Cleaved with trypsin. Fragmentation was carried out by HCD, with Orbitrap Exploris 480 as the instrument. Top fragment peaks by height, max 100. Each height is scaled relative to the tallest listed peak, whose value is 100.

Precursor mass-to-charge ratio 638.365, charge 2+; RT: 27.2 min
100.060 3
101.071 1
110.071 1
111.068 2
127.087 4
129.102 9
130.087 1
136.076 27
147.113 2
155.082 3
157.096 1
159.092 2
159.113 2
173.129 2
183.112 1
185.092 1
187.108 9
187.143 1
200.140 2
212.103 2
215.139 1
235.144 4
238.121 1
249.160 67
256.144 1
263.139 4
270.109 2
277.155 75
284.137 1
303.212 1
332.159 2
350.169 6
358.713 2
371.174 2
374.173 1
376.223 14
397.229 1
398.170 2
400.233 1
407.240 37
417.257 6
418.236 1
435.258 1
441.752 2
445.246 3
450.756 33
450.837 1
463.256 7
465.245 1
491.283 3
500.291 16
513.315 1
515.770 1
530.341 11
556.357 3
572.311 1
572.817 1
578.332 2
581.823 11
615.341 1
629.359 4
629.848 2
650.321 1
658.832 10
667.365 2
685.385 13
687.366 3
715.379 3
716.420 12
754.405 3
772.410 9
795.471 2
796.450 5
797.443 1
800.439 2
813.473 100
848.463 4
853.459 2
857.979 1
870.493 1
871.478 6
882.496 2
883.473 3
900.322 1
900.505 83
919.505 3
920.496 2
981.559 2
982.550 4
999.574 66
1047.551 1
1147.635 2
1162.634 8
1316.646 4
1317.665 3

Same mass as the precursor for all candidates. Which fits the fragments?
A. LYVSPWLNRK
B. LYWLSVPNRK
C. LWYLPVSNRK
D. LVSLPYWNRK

Candidate A. Counting the matched b and y ions gives 17 for A, 8 for B, 5 for C and 5 for D.

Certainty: 99%
Peak labels:
ion	m/z
y1-H2O	129.102
y1-NH3	130.087
imm. Y	136.076
y1	147.113
SP-CO internal	157.096
imm. W	159.092
VS-CO internal	159.113
SP internal	185.092
VS internal	187.108
YV-CO internal	235.144
a2	249.160
PW-CO internal	256.144
YV internal	263.139
b2	277.155
PW internal	284.137
y2	303.212
YVS-H2O internal	332.159
YVS internal	350.169
y5²⁺	358.713
SPW internal	371.174
b3	376.223
y3-NH3	400.233
y6²⁺	407.240
y3	417.257
a4	435.258
y7-H2O²⁺	441.752
b4-H2O	445.246
y7²⁺	450.756
b4	463.256
y8-H2O²⁺	491.283
y8²⁺	500.291
y4-NH3	513.315
y4	530.341
y9-H2O²⁺	572.817
y9²⁺	581.823
precursor-H2O²⁺	629.359
precursor-NH3²⁺	629.848
PWLNR internal	667.365
y5	716.420
y6-NH3	796.450
y6	813.473
y7-H2O	882.496
y7-NH3	883.473
y7	900.505
y8-H2O	981.559
y8-NH3	982.550
y8	999.574
y9	1162.634